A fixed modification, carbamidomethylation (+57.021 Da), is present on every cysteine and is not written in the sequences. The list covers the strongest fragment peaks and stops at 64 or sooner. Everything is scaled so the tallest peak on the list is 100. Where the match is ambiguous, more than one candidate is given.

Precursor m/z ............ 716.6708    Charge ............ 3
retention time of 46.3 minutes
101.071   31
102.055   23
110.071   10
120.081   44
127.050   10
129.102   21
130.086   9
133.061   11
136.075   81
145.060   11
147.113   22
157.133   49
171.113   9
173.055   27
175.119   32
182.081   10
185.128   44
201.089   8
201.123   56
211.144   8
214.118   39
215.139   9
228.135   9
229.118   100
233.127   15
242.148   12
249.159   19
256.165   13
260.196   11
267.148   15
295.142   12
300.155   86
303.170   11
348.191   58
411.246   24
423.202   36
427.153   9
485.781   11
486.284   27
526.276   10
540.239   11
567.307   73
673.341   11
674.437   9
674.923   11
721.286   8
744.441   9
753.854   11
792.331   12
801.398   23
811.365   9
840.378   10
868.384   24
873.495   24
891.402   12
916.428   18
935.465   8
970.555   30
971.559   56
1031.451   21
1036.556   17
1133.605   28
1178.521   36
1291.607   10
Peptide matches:
  VEALGGN[Deamidated]GGTIFDDGAFDHVR [98%]
Modified residues: deamidation on N7 | Formula: C93H138N26O33 | Precursor mass error: -0.6 ppm | Share of listed intensity explained: 38% | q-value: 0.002 | Observed mass: 2146.991 Da | Order taken from the database: V1-E2, G8-T10, G15-A16, H19-V20
Labelled peaks: b2 229.12, b3 300.16, a2 201.12, F immonium 120.08, y10 1178.52, y1 175.12, y3 411.25, y17++ 868.38, E immonium 102.06, y7 801.40, y9 1031.45, y8 916.43, internal-ALG 242.15, y5 673.34, y14++ 753.85, y11 1291.61, y4 526.28, H immonium 110.07, b10-NH3 840.38, y15++ 811.37, internal-LGG 228.14

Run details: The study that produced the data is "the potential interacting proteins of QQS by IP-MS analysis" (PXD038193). Species: Arabidopsis thaliana. Recorded for this sample: material: anthers; time: flower stage 12-15; genotype: QQS overexpression (35S:QQS-Flag); extract: anti-FLAG immunoprecipitation. Digested with trypsin. Note that the data were acquired on LTQ with HCD fragmentation.